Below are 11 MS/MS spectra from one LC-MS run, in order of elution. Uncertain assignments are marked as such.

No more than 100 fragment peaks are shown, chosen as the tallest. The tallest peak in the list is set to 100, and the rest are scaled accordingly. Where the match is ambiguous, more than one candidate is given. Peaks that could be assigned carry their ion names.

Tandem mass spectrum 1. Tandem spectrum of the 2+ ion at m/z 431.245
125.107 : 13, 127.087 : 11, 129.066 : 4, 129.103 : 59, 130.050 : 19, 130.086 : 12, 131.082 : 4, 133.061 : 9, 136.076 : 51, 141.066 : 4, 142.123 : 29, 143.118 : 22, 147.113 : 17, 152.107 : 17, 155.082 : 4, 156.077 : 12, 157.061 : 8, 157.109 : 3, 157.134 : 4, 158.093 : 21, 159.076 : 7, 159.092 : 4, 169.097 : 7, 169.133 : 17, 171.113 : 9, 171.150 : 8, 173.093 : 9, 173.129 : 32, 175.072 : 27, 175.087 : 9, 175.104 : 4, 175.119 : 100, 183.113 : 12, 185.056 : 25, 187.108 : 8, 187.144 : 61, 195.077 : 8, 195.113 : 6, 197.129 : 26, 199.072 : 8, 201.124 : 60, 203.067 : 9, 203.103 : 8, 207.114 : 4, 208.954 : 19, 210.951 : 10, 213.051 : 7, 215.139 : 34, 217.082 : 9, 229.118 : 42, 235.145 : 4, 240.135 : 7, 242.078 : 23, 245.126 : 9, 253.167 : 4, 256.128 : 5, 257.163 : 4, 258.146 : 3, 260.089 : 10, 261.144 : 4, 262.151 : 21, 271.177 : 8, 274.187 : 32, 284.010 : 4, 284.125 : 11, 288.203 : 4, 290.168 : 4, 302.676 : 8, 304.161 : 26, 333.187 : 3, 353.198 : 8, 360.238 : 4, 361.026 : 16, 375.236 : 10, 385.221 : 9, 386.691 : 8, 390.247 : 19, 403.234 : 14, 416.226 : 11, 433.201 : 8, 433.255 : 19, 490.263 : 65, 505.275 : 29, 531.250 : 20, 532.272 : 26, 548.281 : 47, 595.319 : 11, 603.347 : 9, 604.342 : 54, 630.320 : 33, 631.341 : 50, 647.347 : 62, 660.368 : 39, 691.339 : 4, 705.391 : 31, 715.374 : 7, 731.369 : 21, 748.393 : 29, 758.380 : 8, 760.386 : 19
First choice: no confident match

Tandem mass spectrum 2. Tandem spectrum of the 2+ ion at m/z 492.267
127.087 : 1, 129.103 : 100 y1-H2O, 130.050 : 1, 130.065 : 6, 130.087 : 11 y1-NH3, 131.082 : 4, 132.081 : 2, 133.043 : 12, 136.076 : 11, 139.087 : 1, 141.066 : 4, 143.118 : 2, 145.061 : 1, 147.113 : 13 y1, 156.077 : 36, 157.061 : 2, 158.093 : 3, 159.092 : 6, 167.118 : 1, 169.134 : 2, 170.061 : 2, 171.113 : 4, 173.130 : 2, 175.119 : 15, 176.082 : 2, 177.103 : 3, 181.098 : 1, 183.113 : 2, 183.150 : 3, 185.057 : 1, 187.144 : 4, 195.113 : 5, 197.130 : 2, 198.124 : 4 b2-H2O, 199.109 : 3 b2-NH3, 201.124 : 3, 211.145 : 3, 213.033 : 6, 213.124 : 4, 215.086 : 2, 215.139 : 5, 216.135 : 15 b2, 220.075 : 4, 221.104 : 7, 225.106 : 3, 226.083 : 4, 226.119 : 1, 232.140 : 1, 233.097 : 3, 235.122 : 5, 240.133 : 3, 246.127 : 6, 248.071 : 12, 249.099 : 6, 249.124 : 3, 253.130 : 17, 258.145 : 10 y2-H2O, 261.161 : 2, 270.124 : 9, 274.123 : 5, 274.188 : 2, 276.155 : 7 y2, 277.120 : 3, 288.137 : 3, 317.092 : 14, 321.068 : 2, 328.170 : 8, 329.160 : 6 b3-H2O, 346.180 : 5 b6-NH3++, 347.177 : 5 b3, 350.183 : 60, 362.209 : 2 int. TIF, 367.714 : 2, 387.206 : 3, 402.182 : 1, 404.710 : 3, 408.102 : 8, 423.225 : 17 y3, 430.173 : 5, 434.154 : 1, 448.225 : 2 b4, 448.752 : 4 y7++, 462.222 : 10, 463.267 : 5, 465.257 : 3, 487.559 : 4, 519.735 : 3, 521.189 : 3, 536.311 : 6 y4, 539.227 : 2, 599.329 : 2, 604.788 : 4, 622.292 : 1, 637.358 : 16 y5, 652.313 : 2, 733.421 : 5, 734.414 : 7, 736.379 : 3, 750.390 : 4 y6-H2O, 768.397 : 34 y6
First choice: SKMTIFEK
Confidence: 99%
Modified residues: none
Elemental formula: C44H74N10O13S
Calculated mass: 982.5158 Da
Intensity explained: 38%
Species: Homo sapiens
Order not shown by the fragments: none

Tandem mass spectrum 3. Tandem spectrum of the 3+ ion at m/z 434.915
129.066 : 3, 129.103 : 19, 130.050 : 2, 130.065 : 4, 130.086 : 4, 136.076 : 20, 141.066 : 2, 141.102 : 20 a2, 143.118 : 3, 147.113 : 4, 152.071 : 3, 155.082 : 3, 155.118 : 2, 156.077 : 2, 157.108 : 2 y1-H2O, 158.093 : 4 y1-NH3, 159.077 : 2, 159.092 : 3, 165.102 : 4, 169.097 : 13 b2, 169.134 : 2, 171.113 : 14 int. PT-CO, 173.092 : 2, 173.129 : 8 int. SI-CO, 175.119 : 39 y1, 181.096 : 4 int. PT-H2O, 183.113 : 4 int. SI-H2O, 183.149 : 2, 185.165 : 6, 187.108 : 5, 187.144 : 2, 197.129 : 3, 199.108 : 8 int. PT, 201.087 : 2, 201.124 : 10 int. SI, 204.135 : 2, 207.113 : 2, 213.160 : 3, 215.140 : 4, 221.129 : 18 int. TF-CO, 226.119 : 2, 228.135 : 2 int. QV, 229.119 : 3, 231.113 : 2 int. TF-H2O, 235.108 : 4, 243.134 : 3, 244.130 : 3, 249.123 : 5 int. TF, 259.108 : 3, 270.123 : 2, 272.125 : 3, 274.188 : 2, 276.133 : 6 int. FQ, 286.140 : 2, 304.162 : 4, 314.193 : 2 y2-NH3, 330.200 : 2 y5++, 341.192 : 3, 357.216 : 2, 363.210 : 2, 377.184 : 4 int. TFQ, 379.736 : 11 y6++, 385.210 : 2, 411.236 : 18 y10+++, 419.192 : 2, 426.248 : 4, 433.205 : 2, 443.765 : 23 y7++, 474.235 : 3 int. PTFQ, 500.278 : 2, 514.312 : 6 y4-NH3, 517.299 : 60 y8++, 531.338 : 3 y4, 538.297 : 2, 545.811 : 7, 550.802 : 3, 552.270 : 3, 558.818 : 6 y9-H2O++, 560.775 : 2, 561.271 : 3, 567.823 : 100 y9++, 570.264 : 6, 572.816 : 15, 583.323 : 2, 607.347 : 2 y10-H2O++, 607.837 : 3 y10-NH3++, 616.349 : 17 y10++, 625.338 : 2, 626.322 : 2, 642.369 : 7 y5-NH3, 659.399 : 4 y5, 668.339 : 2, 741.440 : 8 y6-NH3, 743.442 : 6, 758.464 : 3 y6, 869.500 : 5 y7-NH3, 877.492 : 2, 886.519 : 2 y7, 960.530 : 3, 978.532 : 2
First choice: APTFQVQSIRR
Confidence: 99%
Modified residues: none
Elemental formula: C57H95N19O16
Calculated mass: 1301.7204 Da
Intensity explained: 66%
Species: Homo sapiens
Order not shown by the fragments: S8-R10

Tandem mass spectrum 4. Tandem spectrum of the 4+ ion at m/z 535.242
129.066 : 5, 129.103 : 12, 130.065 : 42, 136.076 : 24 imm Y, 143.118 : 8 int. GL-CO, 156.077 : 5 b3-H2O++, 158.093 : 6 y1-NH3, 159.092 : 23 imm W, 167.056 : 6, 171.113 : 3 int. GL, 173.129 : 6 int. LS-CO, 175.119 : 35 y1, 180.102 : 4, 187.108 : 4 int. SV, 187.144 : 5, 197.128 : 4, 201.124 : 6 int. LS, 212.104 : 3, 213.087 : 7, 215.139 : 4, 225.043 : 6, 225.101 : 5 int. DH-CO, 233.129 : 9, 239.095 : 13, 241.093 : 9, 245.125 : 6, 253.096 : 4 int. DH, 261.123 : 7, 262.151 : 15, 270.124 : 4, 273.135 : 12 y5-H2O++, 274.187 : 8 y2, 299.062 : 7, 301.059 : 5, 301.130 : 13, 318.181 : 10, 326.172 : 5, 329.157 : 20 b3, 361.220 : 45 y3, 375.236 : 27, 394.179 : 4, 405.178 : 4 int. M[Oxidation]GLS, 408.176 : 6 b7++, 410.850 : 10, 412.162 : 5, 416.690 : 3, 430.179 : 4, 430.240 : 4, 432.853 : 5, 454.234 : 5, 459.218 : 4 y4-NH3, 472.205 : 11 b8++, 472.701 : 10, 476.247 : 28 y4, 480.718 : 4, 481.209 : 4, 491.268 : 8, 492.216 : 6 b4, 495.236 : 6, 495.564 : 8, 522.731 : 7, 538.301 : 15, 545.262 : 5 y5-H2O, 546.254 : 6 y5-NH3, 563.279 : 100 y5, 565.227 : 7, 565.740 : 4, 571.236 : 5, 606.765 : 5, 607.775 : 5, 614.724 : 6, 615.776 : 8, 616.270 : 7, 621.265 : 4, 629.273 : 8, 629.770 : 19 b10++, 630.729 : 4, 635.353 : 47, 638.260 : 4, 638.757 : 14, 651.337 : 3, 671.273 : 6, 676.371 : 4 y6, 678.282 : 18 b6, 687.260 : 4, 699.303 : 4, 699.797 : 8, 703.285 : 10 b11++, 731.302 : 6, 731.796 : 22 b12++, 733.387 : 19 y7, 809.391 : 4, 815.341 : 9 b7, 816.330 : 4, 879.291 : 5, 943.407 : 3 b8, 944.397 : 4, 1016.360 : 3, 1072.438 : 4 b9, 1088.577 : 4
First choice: RGDYADHQQ[Deamidated]WM[Oxidation]GLSDSVR
Confidence: 70%
Competing matches: RGDYADHQ[Deamidated]QWM[Oxidation]GLSDSVR (prob. 30%)
Species: Homo sapiens

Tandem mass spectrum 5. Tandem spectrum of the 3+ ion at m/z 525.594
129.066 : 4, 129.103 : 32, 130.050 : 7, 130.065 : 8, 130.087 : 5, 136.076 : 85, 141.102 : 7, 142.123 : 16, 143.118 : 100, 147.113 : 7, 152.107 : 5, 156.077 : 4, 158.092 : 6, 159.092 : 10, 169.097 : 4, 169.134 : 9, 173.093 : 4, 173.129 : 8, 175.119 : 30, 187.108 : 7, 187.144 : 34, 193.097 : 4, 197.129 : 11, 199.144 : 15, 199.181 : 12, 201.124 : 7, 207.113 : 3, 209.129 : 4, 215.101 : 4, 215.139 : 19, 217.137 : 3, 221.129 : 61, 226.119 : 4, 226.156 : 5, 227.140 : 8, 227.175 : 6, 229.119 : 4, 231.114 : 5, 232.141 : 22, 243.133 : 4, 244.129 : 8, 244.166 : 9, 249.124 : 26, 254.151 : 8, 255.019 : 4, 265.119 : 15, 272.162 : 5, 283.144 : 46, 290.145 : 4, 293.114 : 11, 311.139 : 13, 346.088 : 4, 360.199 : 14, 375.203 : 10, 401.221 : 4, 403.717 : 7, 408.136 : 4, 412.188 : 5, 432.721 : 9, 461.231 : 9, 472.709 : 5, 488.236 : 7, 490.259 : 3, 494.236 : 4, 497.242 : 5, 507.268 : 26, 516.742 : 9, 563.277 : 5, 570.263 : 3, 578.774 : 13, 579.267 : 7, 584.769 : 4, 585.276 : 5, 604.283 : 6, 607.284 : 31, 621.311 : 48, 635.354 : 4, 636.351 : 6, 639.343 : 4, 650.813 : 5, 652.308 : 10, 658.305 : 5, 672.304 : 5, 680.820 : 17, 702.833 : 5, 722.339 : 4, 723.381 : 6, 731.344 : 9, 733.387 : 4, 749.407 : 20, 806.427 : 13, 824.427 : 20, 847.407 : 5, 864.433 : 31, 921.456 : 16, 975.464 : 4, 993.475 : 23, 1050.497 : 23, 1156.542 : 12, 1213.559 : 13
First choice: unassigned

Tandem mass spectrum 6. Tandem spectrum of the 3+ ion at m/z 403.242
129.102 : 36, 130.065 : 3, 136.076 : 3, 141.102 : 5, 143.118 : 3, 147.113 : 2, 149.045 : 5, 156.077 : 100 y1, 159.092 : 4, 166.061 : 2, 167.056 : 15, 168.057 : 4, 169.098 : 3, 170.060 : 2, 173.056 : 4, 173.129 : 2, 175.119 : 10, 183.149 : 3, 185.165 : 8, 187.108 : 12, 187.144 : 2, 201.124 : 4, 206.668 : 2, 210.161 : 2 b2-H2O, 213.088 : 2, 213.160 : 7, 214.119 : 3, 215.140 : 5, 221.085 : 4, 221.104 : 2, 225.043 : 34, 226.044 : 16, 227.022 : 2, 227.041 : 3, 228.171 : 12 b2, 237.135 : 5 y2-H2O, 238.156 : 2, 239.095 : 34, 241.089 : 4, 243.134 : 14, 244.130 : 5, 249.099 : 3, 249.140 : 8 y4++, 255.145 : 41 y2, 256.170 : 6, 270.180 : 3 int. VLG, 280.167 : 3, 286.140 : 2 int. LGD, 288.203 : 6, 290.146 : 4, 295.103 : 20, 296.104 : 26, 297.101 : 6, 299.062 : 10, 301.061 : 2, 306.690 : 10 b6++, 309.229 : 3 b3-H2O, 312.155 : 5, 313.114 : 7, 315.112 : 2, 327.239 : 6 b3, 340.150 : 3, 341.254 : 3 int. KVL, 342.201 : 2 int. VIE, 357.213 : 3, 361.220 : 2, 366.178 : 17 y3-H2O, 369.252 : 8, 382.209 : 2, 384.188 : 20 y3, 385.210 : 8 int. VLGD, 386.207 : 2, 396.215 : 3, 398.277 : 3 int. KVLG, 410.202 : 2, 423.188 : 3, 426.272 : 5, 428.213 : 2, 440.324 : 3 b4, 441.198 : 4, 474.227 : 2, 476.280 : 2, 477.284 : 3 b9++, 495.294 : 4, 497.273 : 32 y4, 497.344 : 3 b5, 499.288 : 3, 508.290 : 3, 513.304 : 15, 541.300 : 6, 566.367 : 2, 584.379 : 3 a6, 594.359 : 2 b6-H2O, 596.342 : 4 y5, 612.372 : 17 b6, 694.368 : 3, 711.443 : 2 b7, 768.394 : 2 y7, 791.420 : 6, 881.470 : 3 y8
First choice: VKVLGDVIEVH
Confidence: 99%
Modified residues: none
Elemental formula: C55H94N14O16
Calculated mass: 1206.6972 Da
Intensity explained: 41%
Species: Homo sapiens
Order not shown by the fragments: V1-K2

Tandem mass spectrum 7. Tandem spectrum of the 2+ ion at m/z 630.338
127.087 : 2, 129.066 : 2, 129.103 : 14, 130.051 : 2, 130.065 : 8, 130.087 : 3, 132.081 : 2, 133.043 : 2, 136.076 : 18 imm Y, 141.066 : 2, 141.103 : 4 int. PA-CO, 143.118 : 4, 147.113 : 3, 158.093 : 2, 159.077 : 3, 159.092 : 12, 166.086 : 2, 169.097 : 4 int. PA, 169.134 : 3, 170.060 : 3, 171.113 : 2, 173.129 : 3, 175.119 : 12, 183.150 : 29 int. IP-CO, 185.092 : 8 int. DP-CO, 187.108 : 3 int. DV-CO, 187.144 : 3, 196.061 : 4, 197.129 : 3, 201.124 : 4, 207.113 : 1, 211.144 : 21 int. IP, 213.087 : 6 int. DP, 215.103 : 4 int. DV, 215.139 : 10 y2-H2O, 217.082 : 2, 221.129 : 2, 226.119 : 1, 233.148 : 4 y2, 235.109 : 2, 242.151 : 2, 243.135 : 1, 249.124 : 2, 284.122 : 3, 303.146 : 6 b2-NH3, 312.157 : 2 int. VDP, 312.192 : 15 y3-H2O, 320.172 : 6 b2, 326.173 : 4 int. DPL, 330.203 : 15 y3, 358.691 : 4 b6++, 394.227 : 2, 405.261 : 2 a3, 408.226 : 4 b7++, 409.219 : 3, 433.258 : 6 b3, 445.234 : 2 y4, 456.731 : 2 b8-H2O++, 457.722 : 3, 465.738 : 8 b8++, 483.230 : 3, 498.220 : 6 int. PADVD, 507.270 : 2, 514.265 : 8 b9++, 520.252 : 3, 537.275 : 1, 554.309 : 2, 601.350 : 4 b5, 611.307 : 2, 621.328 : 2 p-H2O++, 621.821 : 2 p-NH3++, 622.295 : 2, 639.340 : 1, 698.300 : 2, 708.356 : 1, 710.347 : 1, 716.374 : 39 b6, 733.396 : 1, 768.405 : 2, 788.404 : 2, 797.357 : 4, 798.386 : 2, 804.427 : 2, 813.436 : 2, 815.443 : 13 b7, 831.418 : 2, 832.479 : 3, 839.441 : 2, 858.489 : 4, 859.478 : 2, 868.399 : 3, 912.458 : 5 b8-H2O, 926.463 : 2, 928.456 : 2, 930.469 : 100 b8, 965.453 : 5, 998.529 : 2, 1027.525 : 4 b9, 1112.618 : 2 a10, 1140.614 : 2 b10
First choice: YRIPADVDPLT
Confidence: 99%
Modified residues: none
Elemental formula: C57H90N14O18
Calculated mass: 1258.6558 Da
Intensity explained: 67%
Species: Homo sapiens
Order not shown by the fragments: Y1-R2, P4-A5

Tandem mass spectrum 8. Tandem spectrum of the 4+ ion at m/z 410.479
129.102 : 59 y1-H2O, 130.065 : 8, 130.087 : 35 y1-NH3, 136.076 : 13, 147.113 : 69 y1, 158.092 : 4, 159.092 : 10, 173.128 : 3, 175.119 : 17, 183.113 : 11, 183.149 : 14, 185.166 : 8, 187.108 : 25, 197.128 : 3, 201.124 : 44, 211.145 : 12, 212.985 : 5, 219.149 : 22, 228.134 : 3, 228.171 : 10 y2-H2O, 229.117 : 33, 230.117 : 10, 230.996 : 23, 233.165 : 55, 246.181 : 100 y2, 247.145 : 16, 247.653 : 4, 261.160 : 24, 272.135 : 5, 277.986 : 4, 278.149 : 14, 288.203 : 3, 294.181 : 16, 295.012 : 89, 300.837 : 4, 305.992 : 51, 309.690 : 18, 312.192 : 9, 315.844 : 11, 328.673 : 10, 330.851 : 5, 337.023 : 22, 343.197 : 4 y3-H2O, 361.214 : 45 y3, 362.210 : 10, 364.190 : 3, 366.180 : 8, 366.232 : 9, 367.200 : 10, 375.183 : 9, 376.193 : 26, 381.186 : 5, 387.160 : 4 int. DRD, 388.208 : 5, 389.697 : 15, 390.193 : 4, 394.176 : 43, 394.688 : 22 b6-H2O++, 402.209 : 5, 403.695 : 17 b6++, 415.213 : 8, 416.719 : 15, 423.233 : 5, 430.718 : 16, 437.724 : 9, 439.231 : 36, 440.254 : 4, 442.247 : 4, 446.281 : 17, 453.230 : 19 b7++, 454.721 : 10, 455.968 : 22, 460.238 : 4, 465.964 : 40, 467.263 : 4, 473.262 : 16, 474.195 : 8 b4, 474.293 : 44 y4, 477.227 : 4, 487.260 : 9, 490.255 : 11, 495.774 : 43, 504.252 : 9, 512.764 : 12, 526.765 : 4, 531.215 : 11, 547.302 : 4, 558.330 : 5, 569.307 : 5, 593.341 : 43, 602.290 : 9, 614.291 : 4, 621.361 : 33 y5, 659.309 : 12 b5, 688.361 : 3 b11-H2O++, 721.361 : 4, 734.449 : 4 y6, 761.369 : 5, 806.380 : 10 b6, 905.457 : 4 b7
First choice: SDRDK[Carbamidomethyl]FVIFLDVK
Confidence: 25%
Competing matches: [Carbamidomethyl]-SDRDKFVIFLDVK (prob. 20%); SDRD[Carbamidomethyl]KFVIFLDVK (prob. 15%); SD[Carbamidomethyl]RDKFVIFLDVK (prob. 15%)

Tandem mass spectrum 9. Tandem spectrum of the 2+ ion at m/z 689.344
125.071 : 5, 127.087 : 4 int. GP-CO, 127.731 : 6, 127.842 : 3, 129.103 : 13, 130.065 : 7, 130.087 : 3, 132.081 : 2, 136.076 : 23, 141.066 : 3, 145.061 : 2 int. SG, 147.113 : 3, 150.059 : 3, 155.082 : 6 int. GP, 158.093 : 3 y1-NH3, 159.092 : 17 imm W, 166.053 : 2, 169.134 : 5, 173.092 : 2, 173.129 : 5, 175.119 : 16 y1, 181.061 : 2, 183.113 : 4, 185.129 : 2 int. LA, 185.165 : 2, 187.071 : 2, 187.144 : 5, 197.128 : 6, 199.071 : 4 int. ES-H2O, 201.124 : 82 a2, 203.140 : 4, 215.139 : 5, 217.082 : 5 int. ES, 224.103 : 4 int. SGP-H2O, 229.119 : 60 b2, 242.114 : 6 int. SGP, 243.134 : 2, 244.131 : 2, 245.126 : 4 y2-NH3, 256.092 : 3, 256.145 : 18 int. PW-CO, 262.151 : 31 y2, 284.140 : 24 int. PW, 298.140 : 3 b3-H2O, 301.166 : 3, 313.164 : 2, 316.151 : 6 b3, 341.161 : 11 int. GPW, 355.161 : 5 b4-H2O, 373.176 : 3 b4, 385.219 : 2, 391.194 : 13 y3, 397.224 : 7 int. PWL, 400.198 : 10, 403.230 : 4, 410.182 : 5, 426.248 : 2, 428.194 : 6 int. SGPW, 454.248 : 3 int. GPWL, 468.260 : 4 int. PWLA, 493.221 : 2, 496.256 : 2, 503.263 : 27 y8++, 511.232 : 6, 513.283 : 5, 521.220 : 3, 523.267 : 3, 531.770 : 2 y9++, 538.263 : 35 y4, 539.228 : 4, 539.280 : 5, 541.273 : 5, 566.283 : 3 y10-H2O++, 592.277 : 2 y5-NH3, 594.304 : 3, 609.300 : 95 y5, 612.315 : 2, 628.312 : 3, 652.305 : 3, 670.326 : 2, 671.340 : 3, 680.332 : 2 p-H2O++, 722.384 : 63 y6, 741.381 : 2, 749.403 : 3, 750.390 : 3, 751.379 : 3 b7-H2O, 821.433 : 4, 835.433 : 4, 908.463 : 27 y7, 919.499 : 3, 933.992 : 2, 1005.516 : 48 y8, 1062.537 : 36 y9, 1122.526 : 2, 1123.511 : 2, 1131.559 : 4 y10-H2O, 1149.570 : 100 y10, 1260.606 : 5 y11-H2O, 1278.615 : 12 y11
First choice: VESGPWLAFESR
Confidence: 99%
Modified residues: none
Elemental formula: C63H92N16O19
Calculated mass: 1376.6725 Da
Intensity explained: 78%
Species: Homo sapiens
Order not shown by the fragments: none

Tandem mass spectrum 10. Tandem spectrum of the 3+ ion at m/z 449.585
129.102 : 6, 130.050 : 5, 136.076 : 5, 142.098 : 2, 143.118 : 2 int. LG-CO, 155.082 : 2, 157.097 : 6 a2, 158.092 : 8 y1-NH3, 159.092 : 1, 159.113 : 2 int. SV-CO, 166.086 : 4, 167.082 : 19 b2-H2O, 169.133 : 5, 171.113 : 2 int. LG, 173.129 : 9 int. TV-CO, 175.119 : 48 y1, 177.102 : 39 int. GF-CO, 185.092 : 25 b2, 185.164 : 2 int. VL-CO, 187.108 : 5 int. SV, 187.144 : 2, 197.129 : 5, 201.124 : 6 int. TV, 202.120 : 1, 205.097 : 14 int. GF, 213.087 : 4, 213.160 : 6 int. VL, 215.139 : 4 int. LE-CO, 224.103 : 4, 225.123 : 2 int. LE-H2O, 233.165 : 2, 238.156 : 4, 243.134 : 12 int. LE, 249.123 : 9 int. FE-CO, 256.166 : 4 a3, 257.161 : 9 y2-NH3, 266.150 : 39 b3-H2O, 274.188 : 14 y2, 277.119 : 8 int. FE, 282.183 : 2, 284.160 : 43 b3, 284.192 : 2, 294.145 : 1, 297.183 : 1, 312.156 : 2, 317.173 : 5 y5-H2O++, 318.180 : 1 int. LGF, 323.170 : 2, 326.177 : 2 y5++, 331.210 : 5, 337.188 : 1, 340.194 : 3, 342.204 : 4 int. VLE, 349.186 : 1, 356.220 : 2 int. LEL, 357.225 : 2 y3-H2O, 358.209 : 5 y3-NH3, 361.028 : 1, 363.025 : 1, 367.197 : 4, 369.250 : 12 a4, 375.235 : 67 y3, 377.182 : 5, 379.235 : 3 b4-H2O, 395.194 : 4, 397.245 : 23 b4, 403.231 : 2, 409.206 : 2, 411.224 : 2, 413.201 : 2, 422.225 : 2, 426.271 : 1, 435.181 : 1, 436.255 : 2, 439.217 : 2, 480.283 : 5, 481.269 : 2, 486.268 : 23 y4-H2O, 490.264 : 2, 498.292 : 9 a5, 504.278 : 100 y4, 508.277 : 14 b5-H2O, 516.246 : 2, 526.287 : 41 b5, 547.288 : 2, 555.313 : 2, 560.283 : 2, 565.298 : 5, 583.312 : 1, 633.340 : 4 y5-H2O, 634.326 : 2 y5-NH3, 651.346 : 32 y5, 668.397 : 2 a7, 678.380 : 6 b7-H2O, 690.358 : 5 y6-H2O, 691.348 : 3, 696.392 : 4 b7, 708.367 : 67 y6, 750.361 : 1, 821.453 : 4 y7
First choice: PSVLELGFETVR
Confidence: 99%
Modified residues: none
Elemental formula: C61H99N15O19
Calculated mass: 1345.7242 Da
Intensity explained: 86%
Species: Homo sapiens
Order not shown by the fragments: P1-S2

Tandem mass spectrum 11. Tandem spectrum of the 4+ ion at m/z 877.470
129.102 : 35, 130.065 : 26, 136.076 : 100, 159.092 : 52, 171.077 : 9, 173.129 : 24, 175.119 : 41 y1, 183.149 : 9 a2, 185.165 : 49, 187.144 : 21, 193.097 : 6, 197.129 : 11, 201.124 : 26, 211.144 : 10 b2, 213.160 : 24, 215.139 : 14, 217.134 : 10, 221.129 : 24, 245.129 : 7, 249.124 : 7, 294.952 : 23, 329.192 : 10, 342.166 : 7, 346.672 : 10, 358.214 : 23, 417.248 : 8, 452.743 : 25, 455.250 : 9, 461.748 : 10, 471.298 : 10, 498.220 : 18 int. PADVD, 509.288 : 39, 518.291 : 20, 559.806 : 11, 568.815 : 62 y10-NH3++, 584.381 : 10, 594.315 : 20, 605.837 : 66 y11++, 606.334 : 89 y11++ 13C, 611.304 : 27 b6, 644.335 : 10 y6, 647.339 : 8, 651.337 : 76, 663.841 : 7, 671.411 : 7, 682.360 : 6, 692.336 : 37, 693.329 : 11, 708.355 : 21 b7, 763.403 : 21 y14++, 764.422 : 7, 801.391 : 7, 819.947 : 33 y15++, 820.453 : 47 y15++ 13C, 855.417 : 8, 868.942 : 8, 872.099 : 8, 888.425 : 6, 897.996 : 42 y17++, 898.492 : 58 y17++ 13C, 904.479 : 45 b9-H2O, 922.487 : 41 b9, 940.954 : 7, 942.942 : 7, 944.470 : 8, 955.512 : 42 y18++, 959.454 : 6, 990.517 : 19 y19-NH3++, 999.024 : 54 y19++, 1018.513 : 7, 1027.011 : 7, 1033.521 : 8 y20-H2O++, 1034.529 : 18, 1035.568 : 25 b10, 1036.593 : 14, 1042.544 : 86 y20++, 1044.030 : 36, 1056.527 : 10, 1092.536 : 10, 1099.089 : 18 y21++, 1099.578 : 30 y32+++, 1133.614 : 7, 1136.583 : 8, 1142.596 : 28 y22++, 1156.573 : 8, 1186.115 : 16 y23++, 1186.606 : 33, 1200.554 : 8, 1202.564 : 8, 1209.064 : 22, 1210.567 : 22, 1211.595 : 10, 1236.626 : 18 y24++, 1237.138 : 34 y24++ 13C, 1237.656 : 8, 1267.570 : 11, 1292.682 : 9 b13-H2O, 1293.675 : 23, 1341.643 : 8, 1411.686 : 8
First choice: IPADVDPLTITSSLSSDGVLTVN[Deamidated]GPRKQVSGPER
Confidence: 90%
Competing matches: IPADVDPLTITSSLSSDGVLTVNGPRKQ[Deamidated]VSGPER (prob. 5%)
Modified residues: deamidation on N23
Elemental formula: C150H252N42O54
Calculated mass: 3505.8264 Da
Intensity explained: 46%
Species: Homo sapiens
Order not shown by the fragments: I1-P2, A3-D6, L8-T9, G18-V19, T21-N23, G24-Q28, V29-E33

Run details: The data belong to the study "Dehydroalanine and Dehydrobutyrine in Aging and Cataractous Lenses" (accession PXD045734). Species sampled: Homo sapiens. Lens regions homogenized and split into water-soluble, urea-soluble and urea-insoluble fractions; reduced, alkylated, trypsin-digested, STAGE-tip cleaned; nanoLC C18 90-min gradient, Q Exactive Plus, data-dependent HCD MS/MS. The sample: material: lens fiber cells; extract: urea-insoluble fraction; lens region: inner nucleus. Digest: trypsin. For these spectra the fragmentation method was HCD.